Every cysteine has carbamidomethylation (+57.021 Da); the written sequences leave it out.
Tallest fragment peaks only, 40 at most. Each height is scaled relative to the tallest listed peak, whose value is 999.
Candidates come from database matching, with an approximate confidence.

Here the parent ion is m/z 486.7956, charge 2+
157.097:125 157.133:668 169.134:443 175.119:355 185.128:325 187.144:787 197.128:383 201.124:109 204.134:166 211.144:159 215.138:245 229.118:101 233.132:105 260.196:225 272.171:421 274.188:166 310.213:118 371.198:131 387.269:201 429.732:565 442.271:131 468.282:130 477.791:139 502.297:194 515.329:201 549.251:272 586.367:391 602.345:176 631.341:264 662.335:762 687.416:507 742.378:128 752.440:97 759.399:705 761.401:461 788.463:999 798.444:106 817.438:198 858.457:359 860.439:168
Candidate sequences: {"ALTTAQLVR": 0.99}
Elemental formula: C42H77N13O13
Theoretical neutral mass: 971.5764 Da
Share of listed intensity explained: 34%
Bond coverage: 7 of 8
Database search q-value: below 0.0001
Taxon: Aquifex aeolicus
Measured neutral mass: 971.577 Da
Annotated peaks:
a2 157.133
y1 175.119
b2 185.128
y2 274.188
y3 387.269
y8-H2O++ 442.271
precursor-H2O++ 477.791
y4 515.329
y5 586.367
y6 687.416
y7 788.463
Apparently also in the isolation window: IPVLSEEGK (2+, m/z 486.27): y2 204.134, b2 211.144, b3 310.213, y5 549.251, y6 662.335, y7 761.401, y8 858.457

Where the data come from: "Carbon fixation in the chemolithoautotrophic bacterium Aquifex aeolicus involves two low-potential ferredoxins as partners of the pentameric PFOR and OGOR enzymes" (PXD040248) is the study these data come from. Material from Aquifex aeolicus was analysed. Recorded for this sample: strain: VF5; material: cells; medium: SME mineral medium with thiosulfate under H2/CO2; time: late exponential phase; extract: total protein extract (5% SDS), S-Trap digestion. Protein cleavage by trypsin. The spectra come from Q Exactive, and fragmentation was by HCD.